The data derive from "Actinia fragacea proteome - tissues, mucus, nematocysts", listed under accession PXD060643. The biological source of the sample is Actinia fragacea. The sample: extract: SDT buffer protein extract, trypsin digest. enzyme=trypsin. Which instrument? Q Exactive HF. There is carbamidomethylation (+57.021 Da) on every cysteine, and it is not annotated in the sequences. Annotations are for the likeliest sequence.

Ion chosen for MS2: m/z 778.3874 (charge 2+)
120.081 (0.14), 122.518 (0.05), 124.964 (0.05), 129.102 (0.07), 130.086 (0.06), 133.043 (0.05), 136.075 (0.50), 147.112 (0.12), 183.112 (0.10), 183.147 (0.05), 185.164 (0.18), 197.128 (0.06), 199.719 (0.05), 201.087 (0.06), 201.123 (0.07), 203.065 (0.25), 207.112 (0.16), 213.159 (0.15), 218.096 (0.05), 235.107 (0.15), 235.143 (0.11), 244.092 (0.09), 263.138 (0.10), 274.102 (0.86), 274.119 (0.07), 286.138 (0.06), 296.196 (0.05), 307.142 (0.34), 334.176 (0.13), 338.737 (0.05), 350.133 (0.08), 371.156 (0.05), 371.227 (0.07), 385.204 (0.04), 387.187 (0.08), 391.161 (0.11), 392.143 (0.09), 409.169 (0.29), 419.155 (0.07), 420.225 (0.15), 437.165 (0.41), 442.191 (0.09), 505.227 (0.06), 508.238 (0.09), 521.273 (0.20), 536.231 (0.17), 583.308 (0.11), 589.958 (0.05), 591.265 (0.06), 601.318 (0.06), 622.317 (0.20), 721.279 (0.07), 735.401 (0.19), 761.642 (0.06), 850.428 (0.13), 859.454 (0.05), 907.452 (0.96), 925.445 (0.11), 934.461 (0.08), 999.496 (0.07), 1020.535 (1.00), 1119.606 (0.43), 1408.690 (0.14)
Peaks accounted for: y9+ at 1020.54; y8+ at 907.45; b3+ at 274.10; immonium Y at 136.08; y10+ at 1119.61; b4+ at 437.17; y2+ at 307.14; a4+ at 409.17; b2+ at 203.07; y5+ at 622.32; y4+ at 521.27; y6+ at 735.40; int. VL-CO at 185.16; b5+ at 536.23; int. AY-CO at 207.11; int. VL at 213.16; int. AY at 235.11; y3+ at 420.23; y7+ at 850.43; int. AYV at 334.18; y1+ at 147.11; int. YV-CO at 235.14; int. YV at 263.14; a5+ at 508.24; int. DAY at 350.13; int. GDIT at 387.19; b4-H2O+ at 419.16; int. LC at 274.12; y1-H2O+ at 129.10; y1-NH3+ at 130.09; int. LGD at 286.14; immonium C(cam) at 133.04; int. VLGD at 385.20
Likeliest peptide: SDAYVLGDITTLCK (firm)
PTMs: only the fixed ones; Chemical formula: C67H110N16O24S; Matched intensity: 78%; Cleavages seen: 12 of 13; Source protein: Hemicentin-1-like (LOC116295302, A0A6P8I233); Residues: 157-170; Termini: one end was not made by the enzyme; Order taken from the database: S1-D2